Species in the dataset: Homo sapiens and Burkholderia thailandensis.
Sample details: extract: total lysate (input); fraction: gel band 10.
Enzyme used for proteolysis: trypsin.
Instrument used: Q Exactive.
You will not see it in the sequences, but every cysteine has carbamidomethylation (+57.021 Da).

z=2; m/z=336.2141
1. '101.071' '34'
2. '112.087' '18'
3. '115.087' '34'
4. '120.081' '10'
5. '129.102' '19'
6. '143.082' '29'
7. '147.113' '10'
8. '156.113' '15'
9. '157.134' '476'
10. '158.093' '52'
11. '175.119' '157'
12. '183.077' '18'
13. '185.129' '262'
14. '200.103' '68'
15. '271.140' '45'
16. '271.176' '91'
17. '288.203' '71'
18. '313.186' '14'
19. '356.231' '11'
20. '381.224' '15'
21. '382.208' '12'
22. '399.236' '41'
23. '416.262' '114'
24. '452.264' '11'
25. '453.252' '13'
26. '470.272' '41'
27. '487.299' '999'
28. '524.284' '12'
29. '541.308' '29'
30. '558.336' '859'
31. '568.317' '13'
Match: LAAAGIR
How sure: 0.45
Alternatives: LAAAGLR (0.45)
Mass alone cannot separate the I and L versions.
Measured neutral mass: 670.414 Da
Explained peaks (top candidate): 175.119 (y1) | 288.203 (y2) | 416.262 (y4) | 487.299 (y5) | 558.336 (y6) | 185.129 (b2) | 158.093 (y1-NH3) | 271.176 (y2-NH3) | 399.236 (y4-NH3) | 470.272 (y5-NH3) | 541.308 (y6-NH3) | 157.134 (a2) | 115.087 (AA-CO internal) | 143.082 (AA internal) | 200.103 (AAG internal) | 271.140 (AAAG internal) | 313.186 (AAGI internal) | 112.087 (immonium R-NH3)